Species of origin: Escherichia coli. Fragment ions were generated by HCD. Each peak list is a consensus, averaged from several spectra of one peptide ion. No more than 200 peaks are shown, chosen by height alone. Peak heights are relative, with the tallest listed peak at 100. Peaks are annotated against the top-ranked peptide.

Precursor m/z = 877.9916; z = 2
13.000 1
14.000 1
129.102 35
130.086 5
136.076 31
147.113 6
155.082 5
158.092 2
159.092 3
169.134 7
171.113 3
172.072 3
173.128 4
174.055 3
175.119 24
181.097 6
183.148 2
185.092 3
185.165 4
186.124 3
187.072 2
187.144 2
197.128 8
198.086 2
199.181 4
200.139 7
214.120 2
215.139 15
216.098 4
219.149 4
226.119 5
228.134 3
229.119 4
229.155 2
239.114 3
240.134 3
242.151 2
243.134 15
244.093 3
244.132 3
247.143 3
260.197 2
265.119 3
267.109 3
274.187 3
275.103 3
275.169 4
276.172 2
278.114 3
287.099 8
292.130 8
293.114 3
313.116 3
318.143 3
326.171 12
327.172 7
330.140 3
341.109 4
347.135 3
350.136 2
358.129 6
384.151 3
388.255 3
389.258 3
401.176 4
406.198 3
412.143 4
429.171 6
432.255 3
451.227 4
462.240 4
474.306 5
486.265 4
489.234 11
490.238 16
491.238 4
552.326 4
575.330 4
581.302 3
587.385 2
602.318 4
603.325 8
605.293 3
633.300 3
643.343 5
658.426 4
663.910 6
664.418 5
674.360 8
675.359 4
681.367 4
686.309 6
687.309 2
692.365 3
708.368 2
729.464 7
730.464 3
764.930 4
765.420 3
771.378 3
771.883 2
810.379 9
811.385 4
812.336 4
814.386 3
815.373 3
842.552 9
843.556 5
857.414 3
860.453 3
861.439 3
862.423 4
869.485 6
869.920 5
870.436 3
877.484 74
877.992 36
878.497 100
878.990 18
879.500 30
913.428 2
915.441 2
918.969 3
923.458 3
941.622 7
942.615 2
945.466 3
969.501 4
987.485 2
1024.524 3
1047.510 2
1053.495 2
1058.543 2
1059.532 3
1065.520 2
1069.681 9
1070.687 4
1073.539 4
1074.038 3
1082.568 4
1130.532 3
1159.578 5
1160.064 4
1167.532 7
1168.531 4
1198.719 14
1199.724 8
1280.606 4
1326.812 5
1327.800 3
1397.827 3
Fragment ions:
175.119,y1+ +R
274.187,y2+ +V
474.306,y4+ +SL
587.385,y5+ +I
658.426,y6+ +A
729.464,y7+ +A
842.552,y8+ +L
941.622,y9+ +V
1069.681,y10+ +Q
1198.719,y11+ +E
1326.812,y12+ +K
663.910,y12++
1397.827,y13+ +A
172.072,b2+ +GN
287.099,b3+ +D
358.129,b4+ +A
429.171,b5+ +A
686.309,b7+ +KE
814.386,b8+ +Q
913.428,b9+ +V
158.092,y1-NH3+
341.109,b4-NH3+
412.143,b5-NH3+
330.140,a4+
401.176,a5+
869.485,p-NH3++
877.992,p++
664.418,y12++ iso1
687.309,b7+ iso1
730.464,y7+ iso1
843.556,y8+ iso1
942.615,y9+ iso1
1070.687,y10+ iso1
1199.724,y11+ iso1
1327.800,y12+ iso1
Putative peptide: GNDAAKEQVLAAISLVR, probability 99%
Elemental formula: C75H131N23O25
Theoretical neutral mass: 1753.9686 Da
Matched intensity: 23%
Bonds covered: 14 of 16
Residues whose order the peaks leave open: G1-N2, S14-L15